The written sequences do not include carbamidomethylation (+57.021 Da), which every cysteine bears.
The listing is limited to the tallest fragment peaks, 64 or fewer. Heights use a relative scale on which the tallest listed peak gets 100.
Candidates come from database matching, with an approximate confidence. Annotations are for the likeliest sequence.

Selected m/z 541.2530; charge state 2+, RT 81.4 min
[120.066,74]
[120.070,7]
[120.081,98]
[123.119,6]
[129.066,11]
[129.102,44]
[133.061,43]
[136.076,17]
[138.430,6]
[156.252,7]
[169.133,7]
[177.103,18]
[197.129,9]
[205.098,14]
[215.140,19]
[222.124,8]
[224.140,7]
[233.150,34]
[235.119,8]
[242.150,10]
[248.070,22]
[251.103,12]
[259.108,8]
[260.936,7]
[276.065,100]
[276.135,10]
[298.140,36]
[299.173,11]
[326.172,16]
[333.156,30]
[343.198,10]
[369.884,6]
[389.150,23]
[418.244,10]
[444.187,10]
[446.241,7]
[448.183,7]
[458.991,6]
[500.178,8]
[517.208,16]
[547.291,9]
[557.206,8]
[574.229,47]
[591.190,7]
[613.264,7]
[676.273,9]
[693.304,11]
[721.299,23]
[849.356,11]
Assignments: y1 +T 120.066, y2 +L 233.150, b2 +DC 276.065, b3 +L 389.150, b4 +Q 517.208, b5 +G 574.229, b6 +F 721.299, b7 +Q 849.356, y2-H2O 215.140, y3-H2O 343.198, y5-H2O 547.291, b4-NH3 500.178, b5-NH3 557.206, a2 248.070, a6 693.304, internal GF-CO 177.103, internal GF 205.098, internal LQ 242.150, internal FQ 276.135, internal LQG 299.173, internal QGF 333.156, internal LQGF 446.241, immonium F 120.081
Interpretation: DCLQGFQLT
Probability: 99%
Elemental formula: C46H72N12O16S | Error: +0.4 ppm | Matched intensity: 66% | Cleavages seen: 7 of 8 | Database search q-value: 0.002 | Precursor neutral mass: 1080.491 Da

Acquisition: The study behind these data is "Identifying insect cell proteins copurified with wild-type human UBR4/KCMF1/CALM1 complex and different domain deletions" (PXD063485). The biological material was derived from Trichoplusia ni. Sample details: strain: High Five cells; material: purified recombinant human UBR4/KCMF1/CALM1 complex with copurified insect proteins; extract: HisTrap affinity and size-exclusion purification. The protease used was Asp-N. Acquisition: HCD on Orbitrap Exploris 480.